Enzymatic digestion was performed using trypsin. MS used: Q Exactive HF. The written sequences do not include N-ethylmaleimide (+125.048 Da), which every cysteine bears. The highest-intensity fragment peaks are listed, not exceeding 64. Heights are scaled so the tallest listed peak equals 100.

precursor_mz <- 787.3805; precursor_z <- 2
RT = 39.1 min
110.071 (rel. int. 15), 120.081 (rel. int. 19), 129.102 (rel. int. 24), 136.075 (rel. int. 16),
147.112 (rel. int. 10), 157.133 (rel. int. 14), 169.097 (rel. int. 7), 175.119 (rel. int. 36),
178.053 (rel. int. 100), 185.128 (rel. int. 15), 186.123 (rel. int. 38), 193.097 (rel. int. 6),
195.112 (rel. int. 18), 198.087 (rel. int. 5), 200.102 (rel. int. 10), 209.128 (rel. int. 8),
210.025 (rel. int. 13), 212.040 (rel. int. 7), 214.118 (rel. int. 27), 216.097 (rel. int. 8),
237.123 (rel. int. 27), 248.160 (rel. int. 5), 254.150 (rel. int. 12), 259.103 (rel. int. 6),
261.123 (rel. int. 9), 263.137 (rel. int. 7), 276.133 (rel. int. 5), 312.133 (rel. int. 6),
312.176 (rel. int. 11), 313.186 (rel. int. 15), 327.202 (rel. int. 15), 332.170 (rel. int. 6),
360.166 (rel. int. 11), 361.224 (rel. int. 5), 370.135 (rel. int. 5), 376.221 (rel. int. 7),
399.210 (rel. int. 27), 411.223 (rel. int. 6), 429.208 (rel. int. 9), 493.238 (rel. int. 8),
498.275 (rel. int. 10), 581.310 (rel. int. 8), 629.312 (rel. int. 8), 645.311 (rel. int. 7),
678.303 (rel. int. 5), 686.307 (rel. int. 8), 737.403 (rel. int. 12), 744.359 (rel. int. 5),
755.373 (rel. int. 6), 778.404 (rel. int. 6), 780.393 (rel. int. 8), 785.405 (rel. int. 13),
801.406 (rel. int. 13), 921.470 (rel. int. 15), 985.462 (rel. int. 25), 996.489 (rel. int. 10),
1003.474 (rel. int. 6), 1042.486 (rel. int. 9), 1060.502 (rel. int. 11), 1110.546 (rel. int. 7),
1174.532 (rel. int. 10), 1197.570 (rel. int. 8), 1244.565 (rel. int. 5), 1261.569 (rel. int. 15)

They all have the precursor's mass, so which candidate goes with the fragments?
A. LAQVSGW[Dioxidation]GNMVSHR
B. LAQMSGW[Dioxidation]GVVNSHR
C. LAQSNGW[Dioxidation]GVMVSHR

The answer is C. Matched b and y ions per candidate: 8 for A, 6 for B and 12 for C.

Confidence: good, 90%
Assigned peaks: y1 at 175.119 | y2 at 312.176 | y3 at 399.210 | y4 at 498.275 | y5 at 629.312 | y7 at 785.405 | y8 at 1003.474 | y9 at 1060.502 | y10 at 1174.532 | y11 at 1261.569 | b2 at 185.128 | b3 at 313.186 | y8-H2O at 985.462 | y8-H2O²⁺ at 493.238 | y9-H2O at 1042.486 | y12-H2O²⁺ at 686.307 | b12-H2O at 1244.565 | a2 at 157.133 | int. SNG at 259.103 | imm H at 110.071